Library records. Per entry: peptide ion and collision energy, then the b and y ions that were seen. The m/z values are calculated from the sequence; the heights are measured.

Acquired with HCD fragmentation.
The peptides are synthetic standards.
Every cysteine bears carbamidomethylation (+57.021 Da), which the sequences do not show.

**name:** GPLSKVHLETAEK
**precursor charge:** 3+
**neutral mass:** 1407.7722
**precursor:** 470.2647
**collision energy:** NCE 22
147.1128 [15] y1+
155.0815 [33] b2+
268.1656 [12] b3+
276.1554 [1] y2+
345.6871 [5] y6++
355.1976 [3] b4+
360.2136 [13] b7++
414.2165 [5] y7++
416.7556 [7] b8++
448.2402 [9] y4+
463.7507 [7] y8++
481.2769 [7] b9++
527.7982 [8] y9++
531.8007 [3] b10++
567.3193 [7] b11++
571.3142 [84] y10++
577.2828 [12] y5+
627.8563 [100] y11++
631.8406 [24] b12++
690.3668 [11] y6+
719.4199 [5] b7+
827.4258 [4] y7+
926.4942 [1] y8+

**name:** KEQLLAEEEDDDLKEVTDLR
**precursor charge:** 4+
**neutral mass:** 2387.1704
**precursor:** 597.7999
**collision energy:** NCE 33
175.1190 [54] y1+
258.1448 [9] b2+
288.2030 [100] y2+
306.6894 [4] b5++
325.1941 [2] y8+++
386.2034 [12] b3+
403.2299 [7] y3+
430.7455 [6] y7++
487.2875 [7] y8++
499.2875 [41] b4+
504.2776 [18] y4+
544.8010 [5] y9++
602.3144 [12] y10++
603.3461 [13] y5+
612.3715 [22] b5+
659.8279 [13] y11++
668.3320 [2] y17+++
683.4086 [17] b6+
724.3492 [18] y12++
732.3887 [23] y6+
788.8705 [15] y13++
812.4512 [11] b7+
853.3918 [7] y14++
860.4836 [12] y7+
888.9103 [9] y15++
973.5677 [4] y8+

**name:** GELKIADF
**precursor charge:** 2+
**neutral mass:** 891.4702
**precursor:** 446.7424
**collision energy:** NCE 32
166.0863 [100] y1+
187.0713 [57] b2+
281.1132 [33] y2+
300.1554 [20] b3+
352.1503 [6] y3+
428.2504 [27] b4+
465.2344 [7] y4+
541.3344 [50] b5+
593.3293 [33] y5+
612.3715 [16] b6+
706.4134 [39] y6+
727.3985 [23] b7+

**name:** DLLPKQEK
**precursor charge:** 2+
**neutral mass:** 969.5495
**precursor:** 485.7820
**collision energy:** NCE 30
147.1128 [4] y1+
229.1183 [61] b2+
276.1554 [1] y2+
315.1845 [16] y5++
342.2024 [4] b3+
371.7265 [17] y6++
404.2140 [8] y3+
428.2686 [3] y7++
532.3090 [7] y4+
629.3617 [100] y5+
742.4457 [19] y6+
824.4512 [1] b7+

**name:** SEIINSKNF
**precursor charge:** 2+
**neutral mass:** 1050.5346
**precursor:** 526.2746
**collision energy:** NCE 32
166.0863 [12] y1+
217.0819 [100] b2+
280.1292 [7] y2+
330.1660 [39] b3+
361.6952 [1] y6++
408.2242 [14] y3+
418.2372 [2] y7++
495.2562 [17] y4+
557.2930 [9] b5+
609.2991 [41] y5+
644.3250 [1] b6+
722.3832 [37] y6+
835.4672 [18] y7+
886.4629 [4] b8+

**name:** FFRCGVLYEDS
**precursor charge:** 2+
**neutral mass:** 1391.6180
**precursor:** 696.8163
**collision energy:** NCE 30
106.0499 [17] y1+
221.0768 [33] y2+
295.1441 [2] b2+
350.1194 [11] y3+
384.1865 [3] b6++
440.7285 [7] b7++
451.2452 [9] b3+
513.1827 [7] y4+
522.2602 [6] b8++
586.7815 [1] b9++
611.2759 [3] b4+
626.2668 [3] y5+
644.2950 [3] b10++
668.2973 [5] b5+
767.3657 [55] b6+
880.4498 [100] b7+
1043.5132 [43] b8+
1098.4884 [7] y9+
1172.5558 [24] b9+
1245.5569 [2] y10+
1287.5826 [2] b10+

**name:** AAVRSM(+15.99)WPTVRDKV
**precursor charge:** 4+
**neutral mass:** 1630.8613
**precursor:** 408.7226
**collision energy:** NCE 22
118.0863 [2] y1+
143.0815 [9] b2+
407.7427 [13] y7++
464.2469 [9] y11+++
497.2697 [100] y12+++
500.7823 [2] y8++
520.9487 [66] y13+++
616.3777 [1] y5+
617.8161 [1] y10++
632.3185 [2] b6+
695.8666 [5] y11++
717.4254 [3] y6+
814.4781 [4] y7+